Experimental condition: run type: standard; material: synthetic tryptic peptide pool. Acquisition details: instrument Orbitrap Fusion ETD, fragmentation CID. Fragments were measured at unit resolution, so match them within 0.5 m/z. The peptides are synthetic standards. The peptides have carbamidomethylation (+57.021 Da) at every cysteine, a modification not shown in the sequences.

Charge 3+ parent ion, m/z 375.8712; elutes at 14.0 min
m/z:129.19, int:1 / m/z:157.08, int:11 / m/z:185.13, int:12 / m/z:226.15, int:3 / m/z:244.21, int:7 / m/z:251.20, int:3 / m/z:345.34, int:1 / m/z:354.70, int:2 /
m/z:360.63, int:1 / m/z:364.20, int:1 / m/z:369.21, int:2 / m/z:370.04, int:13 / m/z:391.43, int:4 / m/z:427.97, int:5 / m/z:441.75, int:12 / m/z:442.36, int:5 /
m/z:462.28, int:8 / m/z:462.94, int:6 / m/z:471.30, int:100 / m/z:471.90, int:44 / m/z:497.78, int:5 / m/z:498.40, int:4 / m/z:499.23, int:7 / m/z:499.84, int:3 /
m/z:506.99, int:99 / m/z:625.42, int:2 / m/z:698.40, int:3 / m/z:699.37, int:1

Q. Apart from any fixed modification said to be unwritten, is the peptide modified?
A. Modifications to report: none.

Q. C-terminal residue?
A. K, lysine.

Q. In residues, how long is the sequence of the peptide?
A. 9 amino acid residues.

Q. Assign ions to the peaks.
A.
a2 157.08
b2 185.13
y2-H2O 226.15
y2 244.21
b4++ 251.20
prec-H2O+++ 370.04
y6++ 391.43
b7++ 441.75
y7-H2O++ 462.28
y7++ 471.30
y8++ 506.99
y5 625.42

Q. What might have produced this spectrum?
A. LACRPFHPK
How sure: very strong, 99%

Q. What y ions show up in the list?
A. y2, y5, y6, y7 and y8.